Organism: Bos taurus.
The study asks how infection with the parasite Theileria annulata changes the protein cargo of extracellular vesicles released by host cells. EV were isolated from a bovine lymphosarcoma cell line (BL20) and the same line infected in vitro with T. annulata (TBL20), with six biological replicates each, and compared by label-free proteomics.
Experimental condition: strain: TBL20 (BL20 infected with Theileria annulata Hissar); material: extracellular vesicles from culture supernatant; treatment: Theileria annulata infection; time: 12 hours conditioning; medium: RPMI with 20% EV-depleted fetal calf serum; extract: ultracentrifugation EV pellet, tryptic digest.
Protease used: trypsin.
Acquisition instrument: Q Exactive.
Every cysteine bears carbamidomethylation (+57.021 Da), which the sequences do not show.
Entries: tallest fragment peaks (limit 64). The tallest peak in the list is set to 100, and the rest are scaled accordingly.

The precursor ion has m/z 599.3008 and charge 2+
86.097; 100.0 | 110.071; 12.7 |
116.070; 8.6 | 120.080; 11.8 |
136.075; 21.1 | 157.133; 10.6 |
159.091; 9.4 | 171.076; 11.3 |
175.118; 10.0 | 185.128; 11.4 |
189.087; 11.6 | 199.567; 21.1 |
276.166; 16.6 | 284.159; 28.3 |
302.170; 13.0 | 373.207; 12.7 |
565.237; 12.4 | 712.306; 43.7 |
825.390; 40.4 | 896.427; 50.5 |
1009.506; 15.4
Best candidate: STIAIFCETR
Certainty: 0.99
Modifications: only the fixed ones; Calculated mass: 1196.5860 Da; Precursor error: +0.9 ppm; Explained intensity: 85%; Bond coverage: 7 of 9; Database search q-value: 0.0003; Protein match: long-chain-fatty-acid--CoA ligase (ACSL4, F1MBW3); Position in protein: 153-162; Protein's organism: Bos taurus; Order taken from the database: S1-T2, C7-E8
Labelled peaks: immonium L/I at 86.097; immonium F at 120.080; int. IA-CO at 157.133; b2-H2O at 171.076; y1 at 175.118; int. IA at 185.128; b2 at 189.087; y2 at 276.166; b3-H2O at 284.159; b3 at 302.170; b4 at 373.207; y4 at 565.237; y5 at 712.306; y6 at 825.390; y7 at 896.427; y8 at 1009.506